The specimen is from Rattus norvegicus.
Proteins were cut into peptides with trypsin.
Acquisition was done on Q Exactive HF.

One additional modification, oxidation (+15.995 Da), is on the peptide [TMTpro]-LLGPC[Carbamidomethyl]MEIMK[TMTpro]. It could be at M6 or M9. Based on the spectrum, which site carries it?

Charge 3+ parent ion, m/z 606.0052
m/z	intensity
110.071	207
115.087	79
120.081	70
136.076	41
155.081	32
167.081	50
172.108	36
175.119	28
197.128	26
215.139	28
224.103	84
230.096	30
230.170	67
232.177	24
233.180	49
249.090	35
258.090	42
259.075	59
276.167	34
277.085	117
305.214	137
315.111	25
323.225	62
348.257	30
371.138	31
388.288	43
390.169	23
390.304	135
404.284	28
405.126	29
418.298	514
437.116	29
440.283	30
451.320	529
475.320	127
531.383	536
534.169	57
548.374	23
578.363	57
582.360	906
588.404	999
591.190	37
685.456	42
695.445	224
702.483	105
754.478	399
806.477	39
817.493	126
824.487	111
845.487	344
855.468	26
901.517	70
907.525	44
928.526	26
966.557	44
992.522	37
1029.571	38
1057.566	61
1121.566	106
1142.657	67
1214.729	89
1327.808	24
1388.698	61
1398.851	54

The modification is on M6: [TMTpro]-LLGPC[Carbamidomethyl]M[Oxidation]EIMK[TMTpro]. M6, not M9, is consistent with y2 at 582.360, y3 at 695.445 and y4 at 824.487.

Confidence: 99%
Labelled peaks:
155.08 GP internal
230.10 PC[Carbamidomethyl]-CO internal
249.09 M[Oxidation]E-CO internal
258.09 PC[Carbamidomethyl] internal
259.08 M[Oxidation]E-H2O internal
277.09 M[Oxidation]E internal
305.21 tag ion
315.11 GPC[Carbamidomethyl] internal
390.17 M[Oxidation]EI internal
390.30 a1
405.13 PC[Carbamidomethyl]M[Oxidation] internal
418.30 b1
437.12 C[Carbamidomethyl]M[Oxidation]E internal
451.32 y1
531.38 b2
534.17 PC[Carbamidomethyl]M[Oxidation]E internal
582.36 y2
588.40 b3
685.46 b4
695.45 y3
806.48 y4-H2O
817.49 a5
824.49 y4
845.49 b5
907.53 y5-CH4SO
928.53 b6-CH4SO
992.52 b6
1057.57 b7-CH4SO
1121.57 b7